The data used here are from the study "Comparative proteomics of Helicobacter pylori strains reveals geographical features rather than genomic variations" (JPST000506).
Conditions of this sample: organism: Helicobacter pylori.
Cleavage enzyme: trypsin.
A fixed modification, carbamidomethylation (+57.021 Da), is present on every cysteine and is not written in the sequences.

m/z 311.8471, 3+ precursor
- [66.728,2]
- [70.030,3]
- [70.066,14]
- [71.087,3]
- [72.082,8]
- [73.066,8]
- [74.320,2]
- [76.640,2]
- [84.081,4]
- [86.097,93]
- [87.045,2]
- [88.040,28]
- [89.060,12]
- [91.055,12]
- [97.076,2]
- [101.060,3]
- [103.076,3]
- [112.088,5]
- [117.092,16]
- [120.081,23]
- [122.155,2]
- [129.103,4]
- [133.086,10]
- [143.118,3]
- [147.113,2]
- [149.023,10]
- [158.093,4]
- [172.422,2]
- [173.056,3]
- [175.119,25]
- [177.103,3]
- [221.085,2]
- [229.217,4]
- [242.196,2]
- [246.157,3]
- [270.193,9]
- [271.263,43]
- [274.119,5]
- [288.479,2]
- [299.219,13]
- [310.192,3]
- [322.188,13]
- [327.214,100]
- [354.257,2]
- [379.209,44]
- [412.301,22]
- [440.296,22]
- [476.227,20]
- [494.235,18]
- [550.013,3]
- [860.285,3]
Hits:
#1 RLVAGDFR (confidence 0.90)
Modifications: none
Error: +0.3 ppm
Bonds covered: 4 of 7
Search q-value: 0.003
Taxon: Helicobacter pylori
Neutral mass: 932.519 Da
Order not shown by the fragments: R1-L2, V3-A4, G5-D6
Fragment ions: y1 +R 175.12; y2 +F 322.19; y4 +GD 494.24; b2 +RL 270.19; b4 +VA 440.30; y1-NH3 158.09; y4-H2O 476.23; a2 242.20; a4 412.30; imm(V) 72.08; imm(L/I) 86.10; imm(D) 88.04; imm(R-NH3) 112.09; imm(F) 120.08